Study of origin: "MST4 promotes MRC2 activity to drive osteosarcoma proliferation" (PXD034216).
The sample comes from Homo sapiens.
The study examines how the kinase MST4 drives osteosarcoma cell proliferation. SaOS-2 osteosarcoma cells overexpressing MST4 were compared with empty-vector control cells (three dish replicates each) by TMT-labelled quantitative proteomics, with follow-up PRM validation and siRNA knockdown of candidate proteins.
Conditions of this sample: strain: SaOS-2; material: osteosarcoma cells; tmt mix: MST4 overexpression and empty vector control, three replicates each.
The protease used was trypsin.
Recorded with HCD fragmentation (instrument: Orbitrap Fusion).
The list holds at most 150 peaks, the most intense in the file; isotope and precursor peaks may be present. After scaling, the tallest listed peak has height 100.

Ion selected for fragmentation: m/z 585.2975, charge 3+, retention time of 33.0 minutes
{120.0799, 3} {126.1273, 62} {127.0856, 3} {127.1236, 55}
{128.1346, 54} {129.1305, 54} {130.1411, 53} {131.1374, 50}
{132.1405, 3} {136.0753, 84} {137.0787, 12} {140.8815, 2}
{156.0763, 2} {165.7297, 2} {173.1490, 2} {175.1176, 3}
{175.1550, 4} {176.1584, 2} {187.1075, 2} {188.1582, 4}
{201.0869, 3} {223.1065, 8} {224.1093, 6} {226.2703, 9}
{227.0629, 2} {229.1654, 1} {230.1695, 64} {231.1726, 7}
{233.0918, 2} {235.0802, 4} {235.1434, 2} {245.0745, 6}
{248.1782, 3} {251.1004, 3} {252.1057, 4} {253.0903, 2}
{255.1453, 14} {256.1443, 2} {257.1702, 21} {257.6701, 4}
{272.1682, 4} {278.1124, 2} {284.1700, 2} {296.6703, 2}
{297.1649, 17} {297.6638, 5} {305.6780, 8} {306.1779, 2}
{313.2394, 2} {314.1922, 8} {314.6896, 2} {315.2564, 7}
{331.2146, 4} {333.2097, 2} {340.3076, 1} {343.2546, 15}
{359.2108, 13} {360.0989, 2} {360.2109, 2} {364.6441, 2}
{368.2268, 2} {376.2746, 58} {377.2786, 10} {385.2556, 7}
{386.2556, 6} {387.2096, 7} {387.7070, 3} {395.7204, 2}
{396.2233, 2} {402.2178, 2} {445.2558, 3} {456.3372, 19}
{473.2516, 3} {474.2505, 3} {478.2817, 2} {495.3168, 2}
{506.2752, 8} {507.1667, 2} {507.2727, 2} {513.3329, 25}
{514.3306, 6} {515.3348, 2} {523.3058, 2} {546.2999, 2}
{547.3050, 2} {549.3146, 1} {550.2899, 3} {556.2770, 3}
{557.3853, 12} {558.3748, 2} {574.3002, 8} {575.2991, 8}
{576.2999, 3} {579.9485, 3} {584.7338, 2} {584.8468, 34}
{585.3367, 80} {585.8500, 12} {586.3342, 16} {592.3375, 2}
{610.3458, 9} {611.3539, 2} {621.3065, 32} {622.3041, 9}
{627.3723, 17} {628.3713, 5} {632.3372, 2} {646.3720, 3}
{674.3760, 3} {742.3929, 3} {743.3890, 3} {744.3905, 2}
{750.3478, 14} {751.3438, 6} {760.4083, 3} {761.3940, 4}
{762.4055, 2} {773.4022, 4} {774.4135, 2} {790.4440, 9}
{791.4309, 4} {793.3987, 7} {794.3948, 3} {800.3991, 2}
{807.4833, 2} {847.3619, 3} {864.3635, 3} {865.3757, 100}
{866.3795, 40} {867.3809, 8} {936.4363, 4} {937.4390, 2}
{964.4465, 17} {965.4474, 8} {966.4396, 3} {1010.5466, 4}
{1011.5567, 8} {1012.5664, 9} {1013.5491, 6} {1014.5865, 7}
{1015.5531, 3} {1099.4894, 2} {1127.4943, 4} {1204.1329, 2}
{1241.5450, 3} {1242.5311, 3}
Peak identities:
376.2746 y1 +K(+229.16)
513.3329 y2 +H
257.1702 y2^2
627.3723 y3 +N
314.1922 y3^2
790.4440 y4 +Y
395.7204 y4^2
445.2558 y5^2 +V
359.2108 b1 +(+229.16)-E
506.2752 b2 +F
621.3065 b3 +D
750.3478 b4 +E
865.3757 b5 +D
964.4465 b6 +V
1127.4943 b7 +Y
1241.5450 b8 +N
610.3458 y3-NH3
305.6780 y3-NH3^2
773.4022 y4-NH3
387.2096 y4-NH3^2
847.3619 b5-H2O
331.2146 a1
478.2817 a2
245.0745 internal DE
252.1057 internal NH
278.1124 internal YN
507.1667 internal FDED
120.0799 immonium F
136.0753 immonium Y
230.1695 whole tag
126.1273 reporter
127.1236 reporter
128.1346 reporter
129.1305 reporter
130.1411 reporter
131.1374 reporter
132.1405 reporter 13C
137.0787 immonium Y 13C
231.1726 whole tag 13C
257.6701 y2^2 13C
306.1779 y3-NH3^2 13C
360.2109 b1 13C
377.2786 y1 13C
396.2233 y4^2 13C
611.3539 y3-NH3 13C
622.3041 b3 13C
628.3713 y3 13C
866.3795 b5 13C
867.3809 b5 13C2
965.4474 b6 13C
Plausible peptides:
- (+229.16)-EFDEDVYNHK(+229.16) [secure]
Molecular formula: C73[13C]8H118N16[15N]2O25
Theoretical neutral mass: 1752.8725 Da
Mass error: -1.0 ppm
Explained intensity: 66%
Backbone bonds with an ion: 9 of 9
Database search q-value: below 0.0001
Protein match: Elongator complex protein 4 (ELP4, Q96EB1)
Stretches of unproven order: none